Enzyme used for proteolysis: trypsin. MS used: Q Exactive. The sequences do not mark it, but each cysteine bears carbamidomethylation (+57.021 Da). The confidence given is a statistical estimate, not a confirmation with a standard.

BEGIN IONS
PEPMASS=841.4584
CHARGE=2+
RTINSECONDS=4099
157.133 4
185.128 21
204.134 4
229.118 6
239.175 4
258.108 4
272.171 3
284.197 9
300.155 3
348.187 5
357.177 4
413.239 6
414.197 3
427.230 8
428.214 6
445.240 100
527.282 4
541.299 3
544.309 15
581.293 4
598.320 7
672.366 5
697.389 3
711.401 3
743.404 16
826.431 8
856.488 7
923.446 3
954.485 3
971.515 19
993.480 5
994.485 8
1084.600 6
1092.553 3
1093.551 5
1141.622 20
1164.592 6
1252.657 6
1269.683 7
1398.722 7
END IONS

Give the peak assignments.
157.133 = a2, 185.128 = b2, 204.134 = y2, 229.118 = internal-VE, 258.108 = internal-EQ, 284.197 = b3, 300.155 = internal-AVE, 348.187 = y4, 357.177 = internal-VEQ, 413.239 = b4, 414.197 = internal-VEQG, 427.230 = y5-H2O, 428.214 = y5-NH3, 445.240 = y5, 527.282 = y6-NH3, 541.299 = b5, 544.309 = y6, 581.293 = b6-NH3, 598.320 = b6, 672.366 = y7, 711.401 = b7, 743.404 = y8, 826.431 = b8, 856.488 = y9, 954.485 = y10-NH3, 971.515 = y10, 1084.600 = y11, 1141.622 = y12, 1252.657 = y13-NH3, 1269.683 = y13, 1398.722 = y14

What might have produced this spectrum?
IAVEQGIDIAQVPGSGK
Certainty: high
Not ruled out: none

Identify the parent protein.
Dihydrolipoyllysine-residue succinyltransferase component of 2-oxoglutarate dehydrogenase complex (odhB, A0ABX6EHD8, Methylocystis rosea), residues 133 to 149.